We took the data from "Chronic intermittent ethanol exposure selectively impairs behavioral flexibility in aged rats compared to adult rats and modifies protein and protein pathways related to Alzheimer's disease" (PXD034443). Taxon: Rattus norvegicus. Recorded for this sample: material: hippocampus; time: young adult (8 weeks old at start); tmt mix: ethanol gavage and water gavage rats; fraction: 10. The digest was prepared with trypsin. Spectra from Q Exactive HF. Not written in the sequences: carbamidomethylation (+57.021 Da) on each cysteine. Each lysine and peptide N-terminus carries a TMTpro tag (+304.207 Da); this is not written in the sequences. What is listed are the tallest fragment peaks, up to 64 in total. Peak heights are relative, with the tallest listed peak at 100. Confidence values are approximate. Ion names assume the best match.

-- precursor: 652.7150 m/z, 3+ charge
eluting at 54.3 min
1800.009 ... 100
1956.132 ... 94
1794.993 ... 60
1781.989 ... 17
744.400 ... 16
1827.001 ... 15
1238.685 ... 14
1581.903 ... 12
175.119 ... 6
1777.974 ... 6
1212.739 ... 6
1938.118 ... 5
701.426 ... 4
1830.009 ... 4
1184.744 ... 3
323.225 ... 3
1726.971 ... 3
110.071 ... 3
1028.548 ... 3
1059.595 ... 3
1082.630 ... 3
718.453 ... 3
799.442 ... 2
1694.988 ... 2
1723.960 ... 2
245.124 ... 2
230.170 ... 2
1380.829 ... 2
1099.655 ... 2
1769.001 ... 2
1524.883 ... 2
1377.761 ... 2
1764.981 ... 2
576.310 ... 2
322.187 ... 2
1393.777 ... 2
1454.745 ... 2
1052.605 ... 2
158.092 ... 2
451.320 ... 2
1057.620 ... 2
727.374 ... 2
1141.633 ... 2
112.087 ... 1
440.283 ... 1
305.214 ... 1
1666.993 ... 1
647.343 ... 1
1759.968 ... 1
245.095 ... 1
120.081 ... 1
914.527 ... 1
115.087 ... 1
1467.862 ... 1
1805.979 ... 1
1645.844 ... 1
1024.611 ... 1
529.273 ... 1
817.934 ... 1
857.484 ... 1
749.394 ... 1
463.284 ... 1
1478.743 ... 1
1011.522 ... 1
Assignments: 112.087: Imm-R-NH3; 158.092: y1-NH3; 175.119: y1; 245.124: y2-NH3; 305.214: intact tag; 463.284: b2; 576.310: y6; 647.343: y7; 701.426: b4-NH3; 718.453: b4; 727.374: y8-NH3; 744.400: y8; 857.484: y9; 1011.522: y11-NH3; 1028.548: y11; 1082.630: b8-NH3; 1099.655: b8; 1141.633: y12; 1184.744: a9; 1212.739: b9; 1238.685: y13; 1377.761: y14-NH3; 1380.829: b11; 1467.862: b12; 1524.883: b13; 1581.903: b14; 1666.993: a15; 1694.988: b15; 1764.981: b16-NH3; 1956.132: prec
Interpretation: ASVRPLNGLPASGGLSR
Conf.: 0.99
Elemental formula: C78[13C]7H147N25[15N]2O25
Theoretical neutral mass: 1955.1237 Da
Explained intensity: 43%
Cleavages seen: 13 of 16
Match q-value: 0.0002
Measured neutral mass: 1955.123 Da